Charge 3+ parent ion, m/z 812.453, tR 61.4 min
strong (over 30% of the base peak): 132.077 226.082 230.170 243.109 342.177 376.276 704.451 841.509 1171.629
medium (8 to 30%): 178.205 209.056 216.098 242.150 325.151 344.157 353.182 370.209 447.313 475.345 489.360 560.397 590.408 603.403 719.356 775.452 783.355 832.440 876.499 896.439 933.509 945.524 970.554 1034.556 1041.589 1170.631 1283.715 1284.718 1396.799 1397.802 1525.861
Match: NQVLSQQLQLLEAEHNTLK[TMT6plex]
ID confidence: 0.99
PTMs: a TMT 6/10/11-plex tag on K19
Elemental formula: C103[13C]4H180N29[15N]O34
Calculated mass: 2434.3383 Da
Matched intensity: 66%
Cleavages seen: 12 of 18
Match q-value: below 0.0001
Protein: Golgb1 protein (Golgb1, B2RWW2)
Location: 297-315
Taxon: Mus musculus
Labelled peaks:
216.098	int(SQ)
226.082	b2-NH3
230.170	cleaved tag
242.150	int(QL)
243.109	b2
325.151	b3-NH3
342.177	b3
344.157	int(SQQ)
370.209	int(QQL)
376.276	y1
489.360	y2
590.408	y3
704.451	y4
841.509	y5
970.554	y6
1041.589	y7
1170.631	y8
1171.629	y8+i
1283.715	y9
1284.718	y9+i
1396.799	y10
1397.802	y10+i

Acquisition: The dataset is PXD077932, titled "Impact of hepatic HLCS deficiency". The specimen is from Mus musculus. Recorded for this sample: run type: fraction series; material: liver; genotype: Hlcs floxed; time: 24 h fasted; tmt mix: eGFP-injected control and iCre-injected Hlcs liver knockout; fraction: 14. Proteins were digested with trypsin. Instrument and fragmentation method: Orbitrap Fusion Lumos, HCD.